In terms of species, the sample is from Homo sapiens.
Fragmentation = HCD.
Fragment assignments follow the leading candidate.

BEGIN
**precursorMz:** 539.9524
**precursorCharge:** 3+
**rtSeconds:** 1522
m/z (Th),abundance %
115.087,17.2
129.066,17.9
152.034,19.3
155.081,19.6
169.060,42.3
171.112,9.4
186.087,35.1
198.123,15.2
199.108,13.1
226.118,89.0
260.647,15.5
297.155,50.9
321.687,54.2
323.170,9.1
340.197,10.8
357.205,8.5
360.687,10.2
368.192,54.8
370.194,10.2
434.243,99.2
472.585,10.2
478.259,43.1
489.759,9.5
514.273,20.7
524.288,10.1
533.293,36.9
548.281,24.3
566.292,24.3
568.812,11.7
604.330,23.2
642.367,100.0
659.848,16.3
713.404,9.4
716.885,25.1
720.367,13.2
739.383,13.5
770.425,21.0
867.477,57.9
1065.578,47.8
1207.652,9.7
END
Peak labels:
642.367	y5
434.243	y8(2+)
226.118	int. QP
867.477	y8
368.192	int. PQAA
321.687	y5(2+)
297.155	int. PQA
1065.578	y10
478.259	y14(3+)
169.060	b2-17
533.293	y10(2+)
186.087	b2
716.885	y14(2+)
566.292	int. PQAAPT
604.330	y12(2+)
770.425	y7
155.081	int. PG
129.066	int. GA
659.848	y13-17(2+)
198.123	int. QP-28
199.108	int. PT
568.812	y11(2+)
524.288	y10-18(2+)
1207.652	y12
171.112	int. PT-28
713.404	y6
323.170	int. PGAP
357.205	y6(2+)
Leading candidate: GQPQAAPTPGAPQNRK
Conf.: firm
Modified residues: none
Calculated monoisotopic mass: 1616.8383 Da
Mass error: -1.8 ppm
Bond coverage: 8 of 15
Protein's organism: Homo sapiens
Observed mass: 1616.835 Da